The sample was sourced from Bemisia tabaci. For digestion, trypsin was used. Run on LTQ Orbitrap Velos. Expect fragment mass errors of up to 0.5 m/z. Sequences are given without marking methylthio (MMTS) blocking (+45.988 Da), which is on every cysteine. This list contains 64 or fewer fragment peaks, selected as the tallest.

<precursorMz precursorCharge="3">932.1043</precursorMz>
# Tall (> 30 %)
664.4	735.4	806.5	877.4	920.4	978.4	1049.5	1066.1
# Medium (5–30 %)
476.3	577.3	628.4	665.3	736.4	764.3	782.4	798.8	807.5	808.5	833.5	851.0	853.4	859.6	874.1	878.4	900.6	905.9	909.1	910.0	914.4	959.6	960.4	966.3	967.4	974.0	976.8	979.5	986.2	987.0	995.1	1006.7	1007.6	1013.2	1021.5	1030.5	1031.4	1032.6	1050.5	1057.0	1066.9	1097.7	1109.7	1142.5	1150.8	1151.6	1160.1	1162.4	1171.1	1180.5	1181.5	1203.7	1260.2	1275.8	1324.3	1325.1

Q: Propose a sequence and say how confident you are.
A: EKLCYVALDFEQEMATAAASTSLEK
How sure: very strong, 99%

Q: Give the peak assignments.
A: y8 (806.5); y7 (735.4); y10 (978.4); y9 (877.4); y6 (664.4); b19++ (1066.1); y11 (1049.5); y8 13C (807.5); b17++ (995.1); b18++ (1030.5); y10 13C (979.5); y7 13C (736.4); b20++ (1109.7); b15++ (909.1); y4 (476.3); b22++ or y22-H2O++ (1203.7); b7 (853.4); y12 (1180.5); b18-H2O++ (1021.5); b6 (782.4); y9 13C (878.4); b21++ (1160.1); y11 13C (1050.5); b16++ (959.6); y6 13C (665.3); b23++ or y23-H2O++ (1260.2); y5 (577.3); y20++ or b19-H2O++ (1057.0); y12 13C (1181.5); b6-H2O (764.3)

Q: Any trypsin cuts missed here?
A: The number of missed sites is 1: after K2.

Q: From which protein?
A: Actin (M9VDW4), residues 215 to 239; number of other genes with the same peptide: 2.